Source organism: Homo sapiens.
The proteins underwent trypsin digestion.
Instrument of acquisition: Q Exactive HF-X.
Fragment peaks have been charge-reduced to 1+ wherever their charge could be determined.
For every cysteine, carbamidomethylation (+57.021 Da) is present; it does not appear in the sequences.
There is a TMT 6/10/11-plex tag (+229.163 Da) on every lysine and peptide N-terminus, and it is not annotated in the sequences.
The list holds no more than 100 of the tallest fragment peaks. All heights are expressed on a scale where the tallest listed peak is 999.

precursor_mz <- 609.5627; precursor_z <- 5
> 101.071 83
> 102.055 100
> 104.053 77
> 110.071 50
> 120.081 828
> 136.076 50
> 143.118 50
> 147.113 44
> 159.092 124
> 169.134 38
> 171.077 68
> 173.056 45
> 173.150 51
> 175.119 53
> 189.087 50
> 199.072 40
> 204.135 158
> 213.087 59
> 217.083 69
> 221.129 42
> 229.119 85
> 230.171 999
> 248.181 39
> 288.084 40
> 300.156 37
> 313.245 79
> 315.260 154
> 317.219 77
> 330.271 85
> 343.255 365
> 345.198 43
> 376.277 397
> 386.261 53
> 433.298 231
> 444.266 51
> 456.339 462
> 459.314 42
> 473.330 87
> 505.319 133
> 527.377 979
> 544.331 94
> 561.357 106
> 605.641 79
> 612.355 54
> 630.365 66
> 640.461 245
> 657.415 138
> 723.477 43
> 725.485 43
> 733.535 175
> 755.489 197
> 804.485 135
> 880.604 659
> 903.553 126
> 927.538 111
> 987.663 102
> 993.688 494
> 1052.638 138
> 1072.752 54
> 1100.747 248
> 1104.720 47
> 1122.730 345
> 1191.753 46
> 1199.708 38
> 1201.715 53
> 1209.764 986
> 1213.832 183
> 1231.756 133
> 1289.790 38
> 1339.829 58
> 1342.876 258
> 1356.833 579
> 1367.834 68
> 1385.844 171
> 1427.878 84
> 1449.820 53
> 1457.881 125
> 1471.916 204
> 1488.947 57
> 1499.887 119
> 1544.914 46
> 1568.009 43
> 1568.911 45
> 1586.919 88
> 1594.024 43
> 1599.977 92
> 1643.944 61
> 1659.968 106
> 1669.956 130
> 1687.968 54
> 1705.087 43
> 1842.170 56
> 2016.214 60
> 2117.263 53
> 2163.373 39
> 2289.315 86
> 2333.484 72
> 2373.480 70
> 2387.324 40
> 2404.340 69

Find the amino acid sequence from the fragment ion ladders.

The precursor ion at m/z 609.5627 carries charge 5+, so its neutral mass is 3042.777 Da.

Beginning at water plus a proton (19.018), read the y ions from the C-terminus:
y1 376.277: +357.259 = K(+229.16)
y2 733.535: +357.258 = K(+229.16)
y3 880.604: +147.069 = F
y4 993.688: +113.084 = L/I
y5 1122.730: +129.042 = E
y6 1209.764: +87.034 = S
y7 1356.833: +147.069 = F
y8 1457.881: +101.048 = T
y9 1544.914: +87.033 = S
y11 2016.214: +471.300 = tentatively K(+229.16) + N, order unknown
y12 2117.263: +101.049 = T
y14 2289.315: +172.052 = tentatively D + G, order unknown
y15 2404.340: +115.025 = D
The gap from the last y ion to the whole peptide (MH+) is 639.44, which corresponds to residues left unassigned

The b ions, taken from the N-terminus, build up from a proton (1.007):
b1 343.255: +342.248 = L/I with the terminal +229.16
b2 456.339: +113.084 = L/I
b3 527.377: +71.038 = A
b4 640.461: +113.084 = L/I
b5 755.489: +115.028 = D
b7 927.538: +172.049 = tentatively D + G, order unknown
b9 1385.844: +458.306 = tentatively K(+229.16) + T, order unknown
b10 1499.887: +114.043 = N
b11 1586.919: +87.032 = S
b12 1687.968: +101.049 = T

From b 1385.844, y 2016.214 and the neutral mass: 357.27 = K(+229.16)

What the steps support is LLALD[gap 172.049]TKNSTFSELFKK; they leave the rest open. Each L may be isoleucine.

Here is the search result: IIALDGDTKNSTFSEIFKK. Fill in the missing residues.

172.049 Da is GD, whose residues add up to 172.048.
Calculated mass 3042.778 Da; observed 3042.777 Da.

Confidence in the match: 99%
What each peak is:
230.171,cleaved tag
1209.764,y6
527.377,b3
120.081,immonium F
880.604,y3
1356.833,y7
993.688,y4
456.339,b2
376.277,y1
343.255,b1
1122.730,y5
640.461,b4
755.489,b5
733.535,y2
1385.844,b9
315.260,a1
1669.956,b12-H2O
1457.881,y8
1499.887,b10
927.538,b7
1659.968,a12
102.055,immonium E
1586.919,b11
2289.315,y14
229.119,int. LD
217.083,int. DT
2404.340,y15
171.077,int. ST-H2O
1367.834,b9-H2O
2016.214,y11
1687.968,b12
2117.263,y12
189.087,int. ST
1104.720,y5-H2O
1544.914,y9
1191.753,y6-H2O
173.056,int. DG
1568.911,b11-H2O
459.314,int. TK
2387.324,y15-NH3
288.084,int. DGD
199.072,int. DT-H2O
300.156,int. ALD